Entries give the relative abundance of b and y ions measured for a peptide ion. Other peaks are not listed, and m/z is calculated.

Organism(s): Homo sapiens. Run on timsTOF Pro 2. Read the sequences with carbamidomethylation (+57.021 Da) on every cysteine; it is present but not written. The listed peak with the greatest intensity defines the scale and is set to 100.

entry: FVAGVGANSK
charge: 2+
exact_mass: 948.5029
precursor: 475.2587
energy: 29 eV
peak_mz: [247.144, 318.181, 348.188, 375.203, 419.225, 476.246, 575.315, 632.336, 703.373, 802.442]
intensity: [27.3, 24.0, 25.5, 17.5, 40.7, 21.8, 24.7, 28.0, 100.0, 19.6]
annotation: ["b2", "b3", "y3", "b4", "y4", "y5", "y6", "y7", "y8", "y9"]

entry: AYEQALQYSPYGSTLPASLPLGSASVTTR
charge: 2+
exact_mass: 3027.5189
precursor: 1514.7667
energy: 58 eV
peak_mz: [563.246, 563.315, 967.452, 988.542, 1101.626, 1356.748]
intensity: [50.9, 100.0, 42.2, 38.8, 44.0, 20.7]
annotation: ["b5", "y5", "b8", "y10", "y11", "y14"]

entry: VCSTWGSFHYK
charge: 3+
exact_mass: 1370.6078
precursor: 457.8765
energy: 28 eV
peak_mz: [447.235, 681.336, 738.357, 778.319, 924.436, 1025.484, 1112.516]
intensity: [29.6, 79.0, 70.4, 100.0, 35.8, 56.8, 61.7]
annotation: ["y3", "y5", "y6", "b7", "y7", "y8", "y9"]

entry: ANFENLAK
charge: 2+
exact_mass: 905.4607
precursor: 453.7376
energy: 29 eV
peak_mz: [333.156, 445.277, 574.320, 576.241, 721.388]
intensity: [100.0, 99.1, 60.9, 61.7, 27.8]
annotation: ["b3", "y4", "y5", "b5", "y6"]

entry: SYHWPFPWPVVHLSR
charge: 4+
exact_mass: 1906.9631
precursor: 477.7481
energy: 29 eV
peak_mz: [388.162, 404.245, 497.285, 512.294, 545.811, 574.241, 611.362, 671.294, 710.431, 807.484, 818.362, 993.563]
intensity: [33.2, 61.4, 43.5, 49.5, 100.0, 12.0, 52.2, 48.4, 47.3, 28.3, 31.0, 27.7]
annotation: ["b3", "y7++", "y8++", "y4", "y9++", "b4", "y5", "b5", "y6", "y7", "b6", "y8"]

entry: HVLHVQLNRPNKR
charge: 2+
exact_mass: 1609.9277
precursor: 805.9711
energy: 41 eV
peak_mz: [303.214, 350.219, 514.310, 670.411, 1261.724]
intensity: [100.0, 92.8, 89.2, 98.8, 50.6]
annotation: ["y2", "b3", "y4", "y5", "y10"]

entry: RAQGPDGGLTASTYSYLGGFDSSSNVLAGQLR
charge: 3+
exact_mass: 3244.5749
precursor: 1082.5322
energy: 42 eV
peak_mz: [288.203, 413.226, 416.262, 473.283, 510.278, 544.320, 556.278, 566.309, 625.305, 657.404, 682.327, 688.334, 697.357, 725.868, 731.850, 754.379, 756.473, 810.921, 813.381, 852.432, 869.923, 870.516, 892.452, 898.434, 926.945, 935.968, 953.480, 957.548, 1000.479, 1024.517, 1044.580, 1057.993, 1068.024, 1101.509, 1111.540, 1111.549, 1131.612, 1188.541, 1197.582, 1212.597, 1245.562, 1246.639, 1295.096, 1351.638, 1375.660, 1387.157, 1415.668, 1450.729, 1507.750, 1509.726, 1620.834, 1625.755]
intensity: [76.2, 37.3, 44.9, 78.4, 35.7, 74.6, 38.4, 48.7, 52.4, 100.0, 31.3, 34.1, 46.5, 28.1, 39.5, 66.5, 10.8, 47.0, 42.2, 40.6, 63.2, 34.1, 42.7, 54.6, 74.1, 41.1, 38.9, 60.5, 42.7, 10.3, 54.1, 36.2, 35.7, 58.4, 44.3, 55.1, 40.0, 29.2, 38.4, 33.5, 50.3, 37.8, 42.2, 47.0, 13.5, 5.4, 44.9, 30.8, 69.2, 22.7, 27.6, 31.3]
annotation: ["y2", "b4", "y3", "y4", "b5", "y5", "b12++", "y11++", "b6", "y6", "b7", "b14++", "y13++", "y14++", "b15++", "y15++", "y7", "y16++", "b16++", "b9", "b17++", "y8", "y17++", "b18++", "b19++", "y18++", "b10", "y9", "b20++", "b11", "y10", "b21++", "y20++", "b22++", "y21++", "b12", "y11", "b24++", "y23++", "b13", "b25++", "y12", "b26++", "b27++", "b14", "b28++", "b29++", "y14", "y15", "y30++", "y16", "b16"]

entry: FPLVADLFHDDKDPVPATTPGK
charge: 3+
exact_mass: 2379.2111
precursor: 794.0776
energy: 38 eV
peak_mz: [245.128, 301.187, 358.213, 402.235, 457.281, 503.282, 528.318, 578.295, 613.325, 635.809, 643.345, 671.372, 699.856, 739.368, 757.370, 770.441, 805.896, 812.902, 855.430, 867.493, 869.444, 903.497, 926.957, 962.476, 982.520, 989.999, 1012.010, 1040.523, 1040.556, 1068.552, 1110.615, 1117.079, 1155.583, 1225.642]
intensity: [70.6, 52.1, 57.5, 43.8, 47.3, 70.6, 49.3, 62.3, 46.6, 58.9, 56.8, 100.0, 55.5, 55.5, 87.7, 55.5, 63.7, 59.6, 86.3, 82.2, 77.4, 42.5, 37.7, 83.5, 51.4, 53.4, 73.3, 41.8, 40.4, 56.8, 38.4, 43.8, 33.6, 41.8]
annotation: ["b2", "y3", "b3", "y4", "b4", "y5", "b5", "b10++", "y12++", "b11++", "b6", "y7", "b12++", "y14++", "b13++", "y8", "b14++", "y15++", "b15++", "y9", "y16++", "b8", "y17++", "y18++", "y10", "b18++", "y19++", "b19++", "b9", "y20++", "y11", "y21++", "b10", "y12"]

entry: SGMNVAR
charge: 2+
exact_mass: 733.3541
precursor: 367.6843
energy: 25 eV
peak_mz: [246.156, 345.224, 390.144, 459.267, 590.308, 647.329]
intensity: [80.9, 58.8, 42.7, 71.8, 95.4, 100.0]
annotation: ["y2", "y3", "b4", "y4", "y5", "y6"]